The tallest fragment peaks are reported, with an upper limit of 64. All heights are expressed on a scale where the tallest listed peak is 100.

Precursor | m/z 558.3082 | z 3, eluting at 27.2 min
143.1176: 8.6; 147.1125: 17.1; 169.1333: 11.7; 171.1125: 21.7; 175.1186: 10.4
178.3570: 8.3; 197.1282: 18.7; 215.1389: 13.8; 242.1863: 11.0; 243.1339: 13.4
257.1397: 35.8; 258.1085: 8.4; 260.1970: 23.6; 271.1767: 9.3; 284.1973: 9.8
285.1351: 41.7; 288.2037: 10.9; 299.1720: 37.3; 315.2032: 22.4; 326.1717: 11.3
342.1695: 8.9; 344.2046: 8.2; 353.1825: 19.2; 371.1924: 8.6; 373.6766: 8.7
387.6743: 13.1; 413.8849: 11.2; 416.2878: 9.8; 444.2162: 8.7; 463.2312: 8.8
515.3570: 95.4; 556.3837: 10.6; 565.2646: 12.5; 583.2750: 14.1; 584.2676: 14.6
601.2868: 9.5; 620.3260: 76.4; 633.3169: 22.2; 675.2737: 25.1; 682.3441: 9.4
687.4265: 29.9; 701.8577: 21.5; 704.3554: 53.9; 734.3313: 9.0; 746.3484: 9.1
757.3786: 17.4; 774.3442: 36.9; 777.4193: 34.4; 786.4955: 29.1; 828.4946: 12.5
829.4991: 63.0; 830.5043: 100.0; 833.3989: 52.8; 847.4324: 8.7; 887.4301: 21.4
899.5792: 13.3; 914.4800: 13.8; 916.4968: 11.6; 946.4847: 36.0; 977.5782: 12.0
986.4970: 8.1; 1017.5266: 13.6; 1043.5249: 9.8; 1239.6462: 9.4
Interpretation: RPTC[Carbamidomethyl]C[Carbamidomethyl]VLVMLKPAK
Certainty: 99%
Not ruled out: none
PTMs: carbamidomethylation on C4 and carbamidomethylation on C5 | Share of listed intensity explained: 18% | Residues the ladder does not order: R1-C5, L10-K11, P12-A13
Ions assigned: 147.11 y1 | 315.20 y3 | 387.67 b6++ | 444.22 b7++ | 556.38 y5 | 675.27 b5 | 687.43 y6 | 746.35 a6 | 774.34 b6 | 786.50 y7 | 887.43 b7 | 899.58 y8 | 986.50 b8
Another precursor seems to contribute: VALEAC[Carbamidomethyl]VQAR [z=2] - 171.11 b2 | 175.12 y1 | 284.20 b3 | 633.32 y5 | 704.36 y6 | 833.40 y7 | 946.48 y8 | 1017.53 y9

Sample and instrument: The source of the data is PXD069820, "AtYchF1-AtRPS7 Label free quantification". Biological source: Arabidopsis thaliana. Conditions of this sample: material: whole seedlings; time: 11 days old. Cleavage enzyme: trypsin. Measured on Orbitrap Fusion Lumos (HCD).